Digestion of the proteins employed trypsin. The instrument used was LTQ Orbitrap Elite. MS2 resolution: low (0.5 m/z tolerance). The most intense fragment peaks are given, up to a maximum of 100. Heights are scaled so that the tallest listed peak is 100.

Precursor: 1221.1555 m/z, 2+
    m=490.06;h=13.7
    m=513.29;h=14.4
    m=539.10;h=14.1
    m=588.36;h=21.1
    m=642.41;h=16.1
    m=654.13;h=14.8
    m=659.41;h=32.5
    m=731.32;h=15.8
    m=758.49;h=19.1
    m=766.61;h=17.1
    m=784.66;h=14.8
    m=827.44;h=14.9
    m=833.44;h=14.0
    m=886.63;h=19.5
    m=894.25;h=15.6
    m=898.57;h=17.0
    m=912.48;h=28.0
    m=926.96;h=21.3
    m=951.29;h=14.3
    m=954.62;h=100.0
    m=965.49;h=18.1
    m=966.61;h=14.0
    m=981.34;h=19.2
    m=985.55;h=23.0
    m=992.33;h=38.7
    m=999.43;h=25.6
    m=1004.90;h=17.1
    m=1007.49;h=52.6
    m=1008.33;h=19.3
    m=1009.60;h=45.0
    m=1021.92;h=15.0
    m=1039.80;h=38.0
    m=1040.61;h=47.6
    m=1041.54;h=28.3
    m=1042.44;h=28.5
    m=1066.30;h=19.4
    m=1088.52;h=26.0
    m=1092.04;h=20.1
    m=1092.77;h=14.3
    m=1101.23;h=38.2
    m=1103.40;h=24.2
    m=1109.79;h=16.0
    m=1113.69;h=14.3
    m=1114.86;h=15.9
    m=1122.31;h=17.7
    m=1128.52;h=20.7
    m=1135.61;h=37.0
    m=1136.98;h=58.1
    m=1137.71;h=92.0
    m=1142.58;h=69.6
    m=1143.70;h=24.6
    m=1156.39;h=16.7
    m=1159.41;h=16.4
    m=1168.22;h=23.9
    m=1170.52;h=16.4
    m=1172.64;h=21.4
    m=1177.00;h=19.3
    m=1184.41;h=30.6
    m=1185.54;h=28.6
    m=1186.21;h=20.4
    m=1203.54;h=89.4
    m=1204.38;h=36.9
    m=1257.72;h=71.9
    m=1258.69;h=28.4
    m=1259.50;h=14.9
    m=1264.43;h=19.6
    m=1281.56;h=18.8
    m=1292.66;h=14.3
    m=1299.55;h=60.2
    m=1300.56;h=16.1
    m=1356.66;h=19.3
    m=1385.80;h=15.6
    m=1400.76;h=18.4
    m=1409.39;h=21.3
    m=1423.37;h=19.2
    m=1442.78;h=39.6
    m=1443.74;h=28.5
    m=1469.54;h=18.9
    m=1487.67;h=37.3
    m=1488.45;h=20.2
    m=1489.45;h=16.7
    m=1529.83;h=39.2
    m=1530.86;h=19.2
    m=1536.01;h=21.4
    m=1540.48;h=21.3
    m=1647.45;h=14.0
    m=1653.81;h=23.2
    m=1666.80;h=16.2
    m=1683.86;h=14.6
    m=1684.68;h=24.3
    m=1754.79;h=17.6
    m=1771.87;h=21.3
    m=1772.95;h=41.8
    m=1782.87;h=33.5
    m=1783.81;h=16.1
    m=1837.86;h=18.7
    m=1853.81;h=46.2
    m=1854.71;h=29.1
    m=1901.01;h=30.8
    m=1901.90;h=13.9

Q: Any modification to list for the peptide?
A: The answer is no.

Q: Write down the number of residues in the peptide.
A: Residues: 23.

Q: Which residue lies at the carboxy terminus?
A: Lysine [K].

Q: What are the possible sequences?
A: LQADIENQSGKDTSPVVASLLQK
Probability correct: 99%

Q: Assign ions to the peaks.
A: [(513.29, "a5"), (588.36, "y5"), (642.41, "y6-NH3 or a6"), (659.41, "y6"), (758.49, "y7"), (886.63, "y17++"), (912.48, "b8"), (954.62, "y9"), (981.34, "b9-H2O"), (999.43, "b9"), (1007.49, "y19++"), (1142.58, "y11"), (1143.70, "y11 M+1"), (1257.72, "y12"), (1258.69, "y12 M+1"), (1281.56, "b12-H2O"), (1299.55, "b12"), (1300.56, "b12 M+1"), (1385.80, "y13"), (1400.76, "b13"), (1442.78, "y14"), (1443.74, "y14 M+1"), (1487.67, "b14"), (1529.83, "y15"), (1530.86, "y15 M+1"), (1666.80, "b16-NH3"), (1683.86, "b16"), (1771.87, "y17"), (1782.87, "b17"), (1783.81, "b17 M+1"), (1853.81, "b18"), (1854.71, "b18 M+1"), (1901.01, "y18"), (1901.90, "y18 M+1")]

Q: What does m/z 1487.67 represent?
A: m/z 1487.67 corresponds to b14, i.e. the first 14 residues (LQADIENQSGKDTS), charge 1+.

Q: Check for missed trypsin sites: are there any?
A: The sequence shows 1: after K11.

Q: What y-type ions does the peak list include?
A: y5, y6, y7, y9, y11, y12, y13, y14, y15, y17, y18 and y19.

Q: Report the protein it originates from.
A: Arrestin domain-containing protein 1 (ARRDC1, A0A8C0RDZ2), residues 185 to 207.